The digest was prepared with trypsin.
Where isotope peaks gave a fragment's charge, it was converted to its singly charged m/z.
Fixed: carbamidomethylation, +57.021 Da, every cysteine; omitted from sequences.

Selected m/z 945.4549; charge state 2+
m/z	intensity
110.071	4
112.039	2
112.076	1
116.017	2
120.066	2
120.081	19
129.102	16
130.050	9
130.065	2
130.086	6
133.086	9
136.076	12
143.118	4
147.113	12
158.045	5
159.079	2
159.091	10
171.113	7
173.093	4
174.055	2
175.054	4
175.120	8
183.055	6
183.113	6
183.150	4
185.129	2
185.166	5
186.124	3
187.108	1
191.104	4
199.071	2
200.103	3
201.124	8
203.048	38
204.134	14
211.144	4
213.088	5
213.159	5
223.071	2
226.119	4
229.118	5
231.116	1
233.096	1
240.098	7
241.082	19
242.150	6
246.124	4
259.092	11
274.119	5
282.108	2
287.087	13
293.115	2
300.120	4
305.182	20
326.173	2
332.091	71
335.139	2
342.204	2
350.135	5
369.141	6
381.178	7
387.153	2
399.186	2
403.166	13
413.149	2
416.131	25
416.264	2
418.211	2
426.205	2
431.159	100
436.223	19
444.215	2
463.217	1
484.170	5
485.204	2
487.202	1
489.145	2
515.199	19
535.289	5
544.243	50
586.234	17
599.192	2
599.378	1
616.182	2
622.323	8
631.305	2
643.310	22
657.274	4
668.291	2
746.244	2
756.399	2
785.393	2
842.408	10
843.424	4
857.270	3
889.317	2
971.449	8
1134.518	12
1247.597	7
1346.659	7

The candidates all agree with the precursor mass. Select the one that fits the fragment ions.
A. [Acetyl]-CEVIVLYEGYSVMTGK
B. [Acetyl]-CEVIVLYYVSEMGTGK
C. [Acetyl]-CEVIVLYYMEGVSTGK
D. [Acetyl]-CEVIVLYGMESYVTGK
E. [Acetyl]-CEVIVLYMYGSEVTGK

A, namely [Acetyl]-CEVIVLYEGYSVMTGK.

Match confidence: confident
Annotation:
- 129.102: y1-H2O
- 130.086: y1-NH3
- 136.076: Imm-Y
- 147.113: y1
- 175.054: a1
- 185.166: internal-VI-CO
- 186.124: y2-H2O
- 187.108: y2-NH3
- 201.124: internal-EV-CO
- 203.048: b1
- 204.134: y2
- 213.159: internal-VI
- 229.118: internal-EV
- 231.116: internal-VM
- 233.096: internal-MT
- 293.115: internal-YE
- 305.182: y3
- 332.091: b2
- 342.204: internal-EVI
- 350.135: internal-YEG
- 403.166: a3
- 413.149: b3-H2O
- 418.211: y4-H2O
- 431.159: b3
- 436.223: y4
- 463.217: internal-LYEG
- 535.289: y5
- 544.243: b4
- 622.323: y6
- 643.310: b5
- 756.399: b6
- 785.393: y7
- 842.408: y8
- 971.449: y9
- 1134.518: y10
- 1247.597: y11
- 1346.659: y12